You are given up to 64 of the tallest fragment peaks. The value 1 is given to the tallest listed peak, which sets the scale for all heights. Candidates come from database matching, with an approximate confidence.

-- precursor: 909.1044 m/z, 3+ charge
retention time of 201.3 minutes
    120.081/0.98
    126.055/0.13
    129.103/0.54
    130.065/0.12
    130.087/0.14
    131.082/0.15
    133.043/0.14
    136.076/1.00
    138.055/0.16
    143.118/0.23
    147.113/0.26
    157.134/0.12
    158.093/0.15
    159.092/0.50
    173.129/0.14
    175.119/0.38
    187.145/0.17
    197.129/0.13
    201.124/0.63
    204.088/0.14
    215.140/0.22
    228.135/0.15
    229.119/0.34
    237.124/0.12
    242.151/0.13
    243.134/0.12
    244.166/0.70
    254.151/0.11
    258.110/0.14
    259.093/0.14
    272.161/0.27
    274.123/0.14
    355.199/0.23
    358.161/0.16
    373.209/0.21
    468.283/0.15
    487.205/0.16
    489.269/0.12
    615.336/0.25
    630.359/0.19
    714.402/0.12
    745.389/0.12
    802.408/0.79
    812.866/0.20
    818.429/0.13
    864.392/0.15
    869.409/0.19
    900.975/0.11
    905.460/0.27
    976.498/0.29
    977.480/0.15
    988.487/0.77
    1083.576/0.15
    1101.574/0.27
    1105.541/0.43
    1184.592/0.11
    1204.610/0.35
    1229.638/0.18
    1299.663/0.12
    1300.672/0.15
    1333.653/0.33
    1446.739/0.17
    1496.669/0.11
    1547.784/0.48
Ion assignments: {"y1 +R": 175.12, "y5": 630.36, "y6 +D": 745.39, "y7 +G": 802.41, "y8 +W": 988.49, "y9 +L": 1101.57, "y10 +Q": 1229.64, "y11 +A": 1300.67, "y17 2+": 977.48, "b2 +DL": 229.12, "b3 +E": 358.16, "b4 +E": 487.21, "b13": 1496.67, "b14 2+ +Q": 812.87, "b15 2+ +L": 869.41, "y1-NH3": 158.09, "a2": 201.12, "imm. W": 159.09}
Proposed sequence: DLEEWVEATHNTAQLWGDVNLER, probability 99%
PTMs: none
Calculated mass: 2724.2780 Da
Precursor mass error: +4.9 ppm
Explained intensity: 33%
Cleavages seen: 12 of 22
Neutral mass: 2724.291 Da
Order not fixed by the main ion series: D1-L2, W5-V6, E7-T12, V19-E22

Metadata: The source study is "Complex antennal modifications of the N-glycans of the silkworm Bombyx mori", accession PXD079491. The material is from Bombyx mori. The study characterises the N-glycome and N-glycoproteome of the silkworm Bombyx mori larvae and pupae, including virus-susceptible and virus-resistant strains, and finds glucuronylated and phosphorylcholine-modified glycans. The deposited run is a HILIC-enriched tryptic glycopeptide sample used to identify which proteins carry these glycans. Recorded for this sample: extract: HILIC glycopeptide enrichment, trypsin in-solution digest. The digest was prepared with trypsin. Instrument used: Q Exactive HF. Fragmentation used: HCD.